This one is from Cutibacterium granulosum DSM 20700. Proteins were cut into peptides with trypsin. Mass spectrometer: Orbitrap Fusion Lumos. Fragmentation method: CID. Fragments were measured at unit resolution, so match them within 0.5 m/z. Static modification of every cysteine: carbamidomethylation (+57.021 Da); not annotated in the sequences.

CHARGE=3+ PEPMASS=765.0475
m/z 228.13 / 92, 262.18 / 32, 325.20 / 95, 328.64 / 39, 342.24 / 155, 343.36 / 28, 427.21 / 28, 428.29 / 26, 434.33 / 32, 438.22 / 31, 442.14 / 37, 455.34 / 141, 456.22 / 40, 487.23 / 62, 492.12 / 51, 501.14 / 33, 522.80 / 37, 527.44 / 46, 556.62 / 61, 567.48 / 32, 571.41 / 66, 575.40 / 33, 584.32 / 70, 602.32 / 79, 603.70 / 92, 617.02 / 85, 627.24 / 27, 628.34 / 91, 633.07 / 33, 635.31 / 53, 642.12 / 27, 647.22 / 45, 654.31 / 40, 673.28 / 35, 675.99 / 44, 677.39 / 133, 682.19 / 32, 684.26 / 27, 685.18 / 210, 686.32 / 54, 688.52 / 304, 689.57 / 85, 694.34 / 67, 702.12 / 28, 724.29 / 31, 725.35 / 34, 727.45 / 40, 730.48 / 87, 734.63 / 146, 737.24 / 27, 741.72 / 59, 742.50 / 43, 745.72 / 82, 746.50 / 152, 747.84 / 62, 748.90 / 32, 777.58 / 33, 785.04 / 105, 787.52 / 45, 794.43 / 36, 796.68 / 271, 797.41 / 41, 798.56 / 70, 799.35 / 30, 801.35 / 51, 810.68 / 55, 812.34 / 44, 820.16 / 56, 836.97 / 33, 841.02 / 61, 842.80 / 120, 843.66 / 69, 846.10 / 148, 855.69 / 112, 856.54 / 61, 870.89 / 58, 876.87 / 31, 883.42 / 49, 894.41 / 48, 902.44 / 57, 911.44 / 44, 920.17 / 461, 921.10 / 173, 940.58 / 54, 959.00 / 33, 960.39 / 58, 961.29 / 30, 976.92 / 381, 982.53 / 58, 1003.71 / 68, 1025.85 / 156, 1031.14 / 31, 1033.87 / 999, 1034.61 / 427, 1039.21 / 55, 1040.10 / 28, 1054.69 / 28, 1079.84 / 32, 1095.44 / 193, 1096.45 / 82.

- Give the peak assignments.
  262.18  y2
603.70  y10++
677.39  y11++
855.69  y14++
920.17  y15++
976.92  y16++
1033.87  y17++
228.13  b2
342.24  b3
455.34  b4
584.32  b5
940.58  b8
325.20  b3-NH3
456.22  b4 M+1

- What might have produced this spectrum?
  1. NLNIENLEFSQNHIAFFDK [99%]

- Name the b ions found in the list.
  b2, b3, b4, b5 and b8.

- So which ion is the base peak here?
  The peak at m/z 1033.87 is assigned to y17++, which represents the last 17 residues (NIENLEFSQNHIAFFDK), charge 2+.

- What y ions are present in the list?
  y2, y10, y11, y14, y15, y16 and y17.

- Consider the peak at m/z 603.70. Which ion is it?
  m/z 603.70 is assigned as y10++, that is, the last 10 residues (SQNHIAFFDK), charge 2+.